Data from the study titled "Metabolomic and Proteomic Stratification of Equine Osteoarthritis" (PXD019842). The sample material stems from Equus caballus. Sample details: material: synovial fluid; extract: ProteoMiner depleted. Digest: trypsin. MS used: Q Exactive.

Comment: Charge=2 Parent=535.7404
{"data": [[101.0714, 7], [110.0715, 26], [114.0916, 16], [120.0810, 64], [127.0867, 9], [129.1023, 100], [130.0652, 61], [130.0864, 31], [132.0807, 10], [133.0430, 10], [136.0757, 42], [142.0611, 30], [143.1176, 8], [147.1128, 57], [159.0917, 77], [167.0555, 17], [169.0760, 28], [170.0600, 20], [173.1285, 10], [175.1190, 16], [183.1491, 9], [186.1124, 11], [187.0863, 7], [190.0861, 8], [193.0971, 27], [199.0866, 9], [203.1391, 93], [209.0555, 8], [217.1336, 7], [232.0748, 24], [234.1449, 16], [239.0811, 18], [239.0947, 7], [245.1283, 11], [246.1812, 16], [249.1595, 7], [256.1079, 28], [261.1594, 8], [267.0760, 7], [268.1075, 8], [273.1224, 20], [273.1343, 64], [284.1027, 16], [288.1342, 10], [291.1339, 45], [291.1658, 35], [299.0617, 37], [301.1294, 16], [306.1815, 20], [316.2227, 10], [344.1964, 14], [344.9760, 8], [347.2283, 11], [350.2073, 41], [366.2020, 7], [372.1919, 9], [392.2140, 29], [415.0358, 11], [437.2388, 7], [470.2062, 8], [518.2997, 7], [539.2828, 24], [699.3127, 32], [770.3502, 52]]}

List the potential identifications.
NWAC[+57.0215]FTGSK (prob. 0.99)

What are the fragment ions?
  147.11 y1 +K
  234.14 y2 +S
  291.17 y3 +G
  392.21 y4 +T
  539.28 y5 +F
  699.31 y6 +C[+57.0215]
  770.35 y7 +A
  301.13 b2 +NW
  129.10 y1-H2O
  130.09 y1-NH3
  470.21 y8-NH3++
  284.10 b2-NH3
  273.13 a2
  120.08 Imm-F
  133.04 Imm-C(cam)
  159.09 Imm-W

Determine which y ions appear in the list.
y1, y2, y3, y4, y5, y6 and y7.